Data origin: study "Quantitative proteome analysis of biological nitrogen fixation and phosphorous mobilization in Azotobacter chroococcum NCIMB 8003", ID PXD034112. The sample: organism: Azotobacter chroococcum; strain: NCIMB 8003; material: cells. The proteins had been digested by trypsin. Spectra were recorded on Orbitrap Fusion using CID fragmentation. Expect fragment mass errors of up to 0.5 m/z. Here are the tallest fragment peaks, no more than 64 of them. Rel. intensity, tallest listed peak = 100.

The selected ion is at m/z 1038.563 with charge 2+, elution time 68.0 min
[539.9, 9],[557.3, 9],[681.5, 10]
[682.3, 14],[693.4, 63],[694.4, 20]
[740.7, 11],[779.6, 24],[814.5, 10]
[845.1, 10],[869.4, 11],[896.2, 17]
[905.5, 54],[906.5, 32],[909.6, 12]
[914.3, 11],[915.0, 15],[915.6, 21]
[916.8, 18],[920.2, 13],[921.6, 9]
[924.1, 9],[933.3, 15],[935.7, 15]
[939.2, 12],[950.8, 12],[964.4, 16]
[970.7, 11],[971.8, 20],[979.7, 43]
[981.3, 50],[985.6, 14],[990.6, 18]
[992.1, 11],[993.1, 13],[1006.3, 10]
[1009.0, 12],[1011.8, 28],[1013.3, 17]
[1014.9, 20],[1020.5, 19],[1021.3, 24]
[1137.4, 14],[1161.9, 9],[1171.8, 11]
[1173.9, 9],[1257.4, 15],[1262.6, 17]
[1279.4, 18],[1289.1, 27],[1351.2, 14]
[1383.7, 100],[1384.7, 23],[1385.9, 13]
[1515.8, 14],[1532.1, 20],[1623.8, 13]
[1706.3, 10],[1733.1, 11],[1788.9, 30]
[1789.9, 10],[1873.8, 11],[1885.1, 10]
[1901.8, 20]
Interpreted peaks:
mz,ion
693.4,y5
905.5,y7
1383.7,b13
1788.9,b16
694.4,y5 13C
906.5,y7 13C
1384.7,b13 13C
1789.9,b16 13C
Match: GLEALQQAGFRPDYLEIR
How sure: probable, 90%
Elemental formula: C93H146N26O28 | Bond coverage: 3 of 17 | Precursor neutral mass: 2075.111 Da